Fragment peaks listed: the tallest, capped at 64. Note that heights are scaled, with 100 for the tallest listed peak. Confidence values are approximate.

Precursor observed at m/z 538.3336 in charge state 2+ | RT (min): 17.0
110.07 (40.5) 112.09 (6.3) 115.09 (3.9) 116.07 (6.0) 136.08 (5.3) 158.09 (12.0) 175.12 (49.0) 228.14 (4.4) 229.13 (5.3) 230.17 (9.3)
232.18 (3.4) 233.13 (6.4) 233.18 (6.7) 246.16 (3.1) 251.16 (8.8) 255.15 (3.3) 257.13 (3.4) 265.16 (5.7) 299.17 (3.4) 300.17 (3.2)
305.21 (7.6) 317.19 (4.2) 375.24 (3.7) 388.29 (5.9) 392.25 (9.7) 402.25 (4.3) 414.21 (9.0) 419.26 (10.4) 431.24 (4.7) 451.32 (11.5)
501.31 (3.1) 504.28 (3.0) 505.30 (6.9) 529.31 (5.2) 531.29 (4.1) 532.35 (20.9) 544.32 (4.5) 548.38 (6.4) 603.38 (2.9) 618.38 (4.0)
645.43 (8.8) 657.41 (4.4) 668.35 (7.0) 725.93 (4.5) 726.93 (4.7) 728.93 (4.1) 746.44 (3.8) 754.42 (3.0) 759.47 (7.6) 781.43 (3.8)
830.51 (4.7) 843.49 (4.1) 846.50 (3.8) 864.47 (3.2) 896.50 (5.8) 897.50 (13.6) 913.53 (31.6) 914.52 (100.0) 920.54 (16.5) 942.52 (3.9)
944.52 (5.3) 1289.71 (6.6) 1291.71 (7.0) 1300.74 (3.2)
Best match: [TMTpro]-NIINAAR
Estimated probability: 99%
Mods: a TMTpro tag on the N-terminus; Molecular formula: C40[13C]7H83N13[15N]2O13; Monoisotopic mass: 1074.6470 Da; Precursor error: +5.2 ppm; Share of listed intensity explained: 30%; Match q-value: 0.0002; Measured neutral mass: 1074.653 Da; Residues the ladder does not order: none
Labelled peaks: 112.09 [imm. R-NH3], 158.09 [y1-NH3], 175.12 [y1], 229.13 [y2-NH3], 246.16 [y2], 257.13 [internal-NAA], 299.17 [internal-INA], 300.17 [y3-NH3], 305.21 [whole tag], 317.19 [y3], 414.21 [y4-NH3], 419.26 [b1], 431.24 [y4], 532.35 [b2], 544.32 [y5], 645.43 [b3], 657.41 [y6], 759.47 [b4], 830.51 [b5]

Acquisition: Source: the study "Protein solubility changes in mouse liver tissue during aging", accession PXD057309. In terms of species, the sample is from Mus musculus. Experimental condition: run type: fraction series; material: liver; fraction: 40. Cleavage enzyme: trypsin. The instrument in this experiment was Orbitrap Exploris 480; ions were fragmented by HCD.